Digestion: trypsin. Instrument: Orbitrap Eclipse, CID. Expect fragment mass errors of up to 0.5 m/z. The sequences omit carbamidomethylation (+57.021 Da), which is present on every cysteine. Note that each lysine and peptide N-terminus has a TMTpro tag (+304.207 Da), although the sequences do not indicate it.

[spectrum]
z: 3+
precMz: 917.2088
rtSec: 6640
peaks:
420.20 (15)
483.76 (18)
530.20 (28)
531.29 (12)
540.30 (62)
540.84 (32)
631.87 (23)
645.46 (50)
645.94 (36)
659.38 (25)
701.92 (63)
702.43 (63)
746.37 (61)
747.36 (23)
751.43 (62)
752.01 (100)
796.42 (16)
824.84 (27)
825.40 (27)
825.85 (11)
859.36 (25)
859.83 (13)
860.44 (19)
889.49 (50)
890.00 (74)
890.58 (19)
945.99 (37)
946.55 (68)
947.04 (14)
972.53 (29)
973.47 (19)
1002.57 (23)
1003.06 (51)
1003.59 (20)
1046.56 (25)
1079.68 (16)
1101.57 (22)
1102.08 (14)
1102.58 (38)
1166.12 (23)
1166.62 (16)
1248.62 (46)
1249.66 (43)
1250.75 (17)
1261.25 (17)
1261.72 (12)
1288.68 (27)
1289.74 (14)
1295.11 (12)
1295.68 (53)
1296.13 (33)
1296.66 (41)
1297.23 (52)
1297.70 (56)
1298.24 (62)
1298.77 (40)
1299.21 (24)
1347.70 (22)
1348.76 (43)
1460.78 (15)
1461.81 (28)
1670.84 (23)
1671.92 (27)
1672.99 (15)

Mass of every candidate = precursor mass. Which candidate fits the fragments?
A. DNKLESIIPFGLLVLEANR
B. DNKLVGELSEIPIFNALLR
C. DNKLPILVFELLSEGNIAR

Best fit: C

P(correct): 0.99
Peak identities:
| m/z | ion |
|---|---|
| 530.20 | y(5) |
| 659.38 | y(6) |
| 746.37 | y(7) |
| 859.36 | y(8) |
| 972.53 | y(9) |
| 1101.57 | y(10) |
| 1248.62 | y(11) |
| 1347.70 | y(12) |
| 1460.78 | y(13) |
| 1670.84 | y(15) |
| 1166.12 | y(18)++ |
| 420.20 | b(1) |
| 483.76 | b(3)++ |
| 1079.68 | b(4) |
| 540.30 | b(4)++ |
| 645.46 | b(6)++ |
| 701.92 | b(7)++ |
| 751.43 | b(8)++ |
| 825.40 | b(9)++ |
| 890.00 | b(10)++ |
| 946.55 | b(11)++ |
| 1003.06 | b(12)++ |
| 1046.56 | b(13)++ |
| 1288.68 | b(18)++ |
| 1261.72 | a(6) |
| 531.29 | y(5) iso1 |
| 747.36 | y(7) iso1 |
| 973.47 | y(9) iso1 |
| 1249.66 | y(11) iso1 |
| 1671.92 | y(15) iso1 |